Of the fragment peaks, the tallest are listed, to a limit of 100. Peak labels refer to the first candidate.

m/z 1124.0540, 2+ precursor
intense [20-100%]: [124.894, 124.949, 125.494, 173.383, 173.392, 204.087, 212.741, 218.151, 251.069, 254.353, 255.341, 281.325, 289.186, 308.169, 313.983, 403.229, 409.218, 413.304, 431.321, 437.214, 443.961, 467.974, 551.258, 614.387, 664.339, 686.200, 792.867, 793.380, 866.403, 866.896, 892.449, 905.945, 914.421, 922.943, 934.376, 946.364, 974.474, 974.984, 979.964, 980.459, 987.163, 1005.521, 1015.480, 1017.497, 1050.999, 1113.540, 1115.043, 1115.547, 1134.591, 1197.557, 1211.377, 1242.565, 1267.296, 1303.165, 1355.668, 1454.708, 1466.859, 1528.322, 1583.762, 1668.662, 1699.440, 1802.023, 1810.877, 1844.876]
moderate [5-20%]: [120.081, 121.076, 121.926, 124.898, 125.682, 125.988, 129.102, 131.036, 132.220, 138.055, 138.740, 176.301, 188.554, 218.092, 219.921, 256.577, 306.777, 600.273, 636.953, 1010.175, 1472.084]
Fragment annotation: 218.151: y2 | 289.186: y3 | 403.229: y4 | 1113.540: y10 | 1242.565: y11 | 1355.668: y12 | 1454.708: y13 | 1583.762: y14 | 1810.877: y16 | 905.945: y16++ | 974.474: y17++ | 437.214: b4 | 551.258: b5 | 664.339: b6 | 793.380: b7 | 892.449: b8 | 1005.521: b9 | 1134.591: b10 | 792.867: b14++ | 866.403: b15++ | 1844.876: b16 | 922.943: b16++ | 979.964: b17++ | 1015.480: b18++ | 1050.999: b19++ | 129.102: y1-H2O | 914.421: b16-NH3++ | 409.218: a4 | 1115.043: prec-H2O++ | 1115.547: prec-NH3++ | 120.081: imm(F) | 866.896: b15++ M+1 | 974.984: y17++ M+1 | 980.459: b17++ M+1
Top candidate: LGEHNIEVLEGNEQFINAAK with a sodium ion in place of a proton (+21.982 Da) (unlocalised)
Certainty: good
Neutral mass: 2246.093 Da

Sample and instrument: Sample details: organism: human gut microbiota; material: fecal microbes (stool). Proteins were proteolysed with trypsin. Instrument: Orbitrap Fusion, HCD.